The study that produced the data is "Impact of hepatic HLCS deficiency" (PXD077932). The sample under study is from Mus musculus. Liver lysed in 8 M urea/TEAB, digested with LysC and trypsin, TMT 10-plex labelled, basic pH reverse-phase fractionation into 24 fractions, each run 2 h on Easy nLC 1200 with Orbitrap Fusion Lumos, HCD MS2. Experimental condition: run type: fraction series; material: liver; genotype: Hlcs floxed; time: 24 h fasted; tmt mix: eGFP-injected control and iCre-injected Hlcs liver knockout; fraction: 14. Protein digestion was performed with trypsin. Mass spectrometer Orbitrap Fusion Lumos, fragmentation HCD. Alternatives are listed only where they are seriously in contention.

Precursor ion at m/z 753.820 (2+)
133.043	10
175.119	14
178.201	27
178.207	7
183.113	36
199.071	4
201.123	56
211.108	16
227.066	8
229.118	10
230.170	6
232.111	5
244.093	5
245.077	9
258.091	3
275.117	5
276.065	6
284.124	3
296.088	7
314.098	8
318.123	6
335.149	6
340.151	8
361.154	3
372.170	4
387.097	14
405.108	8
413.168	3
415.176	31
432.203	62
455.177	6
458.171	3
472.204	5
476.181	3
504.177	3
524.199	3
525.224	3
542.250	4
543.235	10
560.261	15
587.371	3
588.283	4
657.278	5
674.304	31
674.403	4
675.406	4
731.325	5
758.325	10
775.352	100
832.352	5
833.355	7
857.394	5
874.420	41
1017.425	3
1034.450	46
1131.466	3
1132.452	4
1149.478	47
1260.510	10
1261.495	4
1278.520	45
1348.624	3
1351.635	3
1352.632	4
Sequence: EVEDC(cam)VTNQPC(cam)R
Conf.: 99%
Mods: carbamidomethylation on C5 and carbamidomethylation on C11 | Formula: C58H95N19O24S2 | Calculated mass: 1505.6239 Da | Explained intensity: 79% | Protein match: Complement component C8 beta chain (C8b, Q8BH35) | Order taken from the database: E1-V2
Matched peaks: 175.119 is y1, 335.149 is y2, 432.203 is y3, 560.261 is y4, 674.304 is y5, 775.352 is y6, 874.420 is y7, 1034.450 is y8, 1149.478 is y9, 1278.520 is y10, 229.118 is b2, 318.123 is y2-NH3, 415.176 is y3-NH3, 542.250 is y4-H2O, 543.235 is y4-NH3, 657.278 is y5-NH3, 758.325 is y6-NH3, 857.394 is y7-NH3, 1017.425 is y8-NH3, 1131.466 is y9-H2O, 1132.452 is y9-NH3, 1260.510 is y10-H2O, 1261.495 is y10-NH3, 211.108 is b2-H2O, 340.151 is b3-H2O, 455.177 is b4-H2O, 201.123 is a2, 227.066 is internal-ED-H2O, 245.077 is internal-ED, 258.091 is internal-PC(cam), 276.065 is internal-DC(cam), 361.154 is internal-C(cam)VT, 387.097 is internal-EDC(cam)-H2O, 405.108 is internal-EDC(cam), 476.181 is internal-DC(cam)VT, 504.177 is internal-VEDC(cam), 133.043 is C(cam) immonium